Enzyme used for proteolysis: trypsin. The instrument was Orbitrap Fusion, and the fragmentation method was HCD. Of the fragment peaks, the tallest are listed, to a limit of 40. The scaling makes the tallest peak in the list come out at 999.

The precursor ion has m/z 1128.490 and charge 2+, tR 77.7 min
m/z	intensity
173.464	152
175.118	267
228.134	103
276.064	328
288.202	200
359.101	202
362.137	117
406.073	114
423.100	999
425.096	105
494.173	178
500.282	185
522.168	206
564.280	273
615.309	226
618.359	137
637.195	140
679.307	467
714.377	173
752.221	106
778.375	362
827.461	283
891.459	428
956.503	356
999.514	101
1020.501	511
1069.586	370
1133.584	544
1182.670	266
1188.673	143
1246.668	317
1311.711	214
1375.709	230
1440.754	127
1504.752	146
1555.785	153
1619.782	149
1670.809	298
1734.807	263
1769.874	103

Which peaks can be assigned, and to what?
y1 = 175.118, y2 = 288.202, y4 = 564.280, y5 = 679.307, y6 = 778.375, y7 = 891.459, y8 = 1020.501, y9 = 1133.584, y10 = 1246.668, y11 = 1375.709, y12 = 1504.752, y13 = 1619.782, y14 = 1734.807, b2 = 276.064, b3 = 423.100, b4 = 522.168, b5 = 637.195, b6 = 752.221, y4-CH4SO = 500.282, y5-CH4SO = 615.309, y6-CH4SO = 714.377, y7-CH4SO = 827.461, y8-CH4SO = 956.503, y9-CH4SO = 1069.586, y10-CH4SO = 1182.670, y11-CH4SO = 1311.711, y12-CH4SO = 1440.754, y13-CH4SO = 1555.785, y14-CH4SO = 1670.809, y15-CH4SO = 1769.874, b3-CH4SO = 359.101, a4 = 494.173, int(DM[Oxidation]V) = 362.137

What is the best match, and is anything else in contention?
1. C[Carbamidomethyl]DM[Oxidation]VDDEELLELVDM[Oxidation]EIR (prob. 0.99)

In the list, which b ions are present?
b2, b3, b4, b5 and b6.

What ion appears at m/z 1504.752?
Peak at m/z 1504.752, assigned y12: the last 12 residues (EELLELVDMEIR), charge 1+.

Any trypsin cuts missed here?
No.

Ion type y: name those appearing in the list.
y1, y2, y4, y5, y6, y7, y8, y9, y10, y11, y12, y13 and y14.